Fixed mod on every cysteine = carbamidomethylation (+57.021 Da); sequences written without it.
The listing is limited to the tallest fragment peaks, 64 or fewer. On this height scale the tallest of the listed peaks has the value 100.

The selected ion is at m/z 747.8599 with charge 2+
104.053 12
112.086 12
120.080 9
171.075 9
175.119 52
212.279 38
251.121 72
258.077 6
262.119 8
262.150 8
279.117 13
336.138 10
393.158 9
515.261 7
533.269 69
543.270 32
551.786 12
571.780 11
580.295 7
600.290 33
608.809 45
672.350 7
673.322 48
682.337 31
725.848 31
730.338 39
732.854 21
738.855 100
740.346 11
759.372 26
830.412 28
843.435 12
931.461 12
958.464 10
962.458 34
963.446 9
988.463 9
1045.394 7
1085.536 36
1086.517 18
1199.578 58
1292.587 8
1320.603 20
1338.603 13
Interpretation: MFGGPGTASRPSSSR
ID confidence: very strong
Molecular formula: C61H99N21O21S
Theoretical neutral mass: 1493.7045 Da
Intensity explained: 73%
Source protein: Vimentin (VIM, P08670)
Protein positions: 14-28
Organism: Homo sapiens
Measured neutral mass: 1493.705 Da
Order taken from the database: P5-R10, P11-S13
Interpreted peaks:
ion	m/z
p-H2O^2+	738.855
a2	251.121
y5	533.269
y13-NH3	1199.578
y1	175.119
y13^2+	608.809
y11-NH3	1085.536
b10	962.458
y13-NH3^2+	600.290
y11-NH3^2+	543.270
y14^2+	682.337
y8-NH3	830.412
y7-NH3	759.372
b14	1320.603
b2	279.117
y11^2+	551.786
immonium M	104.053
y9-NH3	931.461
immonium R-NH3	112.086
y12-NH3^2+	571.780
b3	336.138
b4	393.158
immonium F	120.080
internal-FGG	262.119
y2	262.150
y6-NH3	672.350
y5-H2O	515.261
y12^2+	580.295

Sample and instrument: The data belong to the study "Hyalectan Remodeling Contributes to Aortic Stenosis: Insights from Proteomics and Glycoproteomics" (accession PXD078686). The sample under study is from Homo sapiens. Recorded for this sample: material: aortic valve leaflet; extract: 4 M guanidine hydrochloride extract (core matrisome), deglycosylated. The proteins were cleaved with trypsin. Which instrument and fragmentation? Q Exactive HF and HCD.